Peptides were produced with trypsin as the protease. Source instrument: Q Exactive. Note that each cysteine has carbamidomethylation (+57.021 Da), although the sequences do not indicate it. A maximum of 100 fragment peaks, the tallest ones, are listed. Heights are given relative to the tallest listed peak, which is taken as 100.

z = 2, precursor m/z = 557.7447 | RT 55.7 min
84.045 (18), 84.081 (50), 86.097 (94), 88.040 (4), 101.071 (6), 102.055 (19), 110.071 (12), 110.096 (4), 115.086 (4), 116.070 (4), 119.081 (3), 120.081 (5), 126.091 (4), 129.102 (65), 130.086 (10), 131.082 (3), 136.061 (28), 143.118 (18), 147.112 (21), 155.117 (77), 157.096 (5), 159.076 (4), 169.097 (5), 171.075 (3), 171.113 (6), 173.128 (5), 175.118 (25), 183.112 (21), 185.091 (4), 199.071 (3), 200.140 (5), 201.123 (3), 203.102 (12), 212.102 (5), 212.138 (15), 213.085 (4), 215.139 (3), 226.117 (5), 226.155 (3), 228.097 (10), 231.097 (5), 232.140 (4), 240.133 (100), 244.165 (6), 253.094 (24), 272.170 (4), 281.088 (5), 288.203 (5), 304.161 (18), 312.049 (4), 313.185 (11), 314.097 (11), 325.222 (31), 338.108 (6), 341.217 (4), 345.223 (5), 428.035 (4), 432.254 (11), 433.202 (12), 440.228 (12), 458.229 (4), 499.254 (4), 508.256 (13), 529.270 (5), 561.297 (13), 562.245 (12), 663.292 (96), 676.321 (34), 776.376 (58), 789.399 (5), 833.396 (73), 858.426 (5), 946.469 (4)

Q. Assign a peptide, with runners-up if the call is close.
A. {"TGS[+79.9663]LDESLGR": 0.99}

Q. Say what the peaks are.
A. 86.10 -> immonium L/I, 676.32 -> y6, 175.12 -> y1, 102.06 -> immonium E, 84.05 -> immonium E-H2O, 561.30 -> y5, 432.25 -> y4, 228.10 -> b3-H3PO4, 858.43 -> y8-H3PO4, 789.40 -> y7, 345.22 -> y3, 88.04 -> immonium D, 159.08 -> b2, 458.23 -> y9-H3PO4++, 232.14 -> y2, 131.08 -> a2
Further peaks fit a co-eluting peptide: S[+79.9663]IGITEEER, charge 2, m/z 557.24; its peaks: 281.09 -> b2, 304.16 -> y2, 338.11 -> b3, 433.20 -> y3, 562.25 -> y4, 663.29 -> y5, 776.38 -> y6, 833.40 -> y7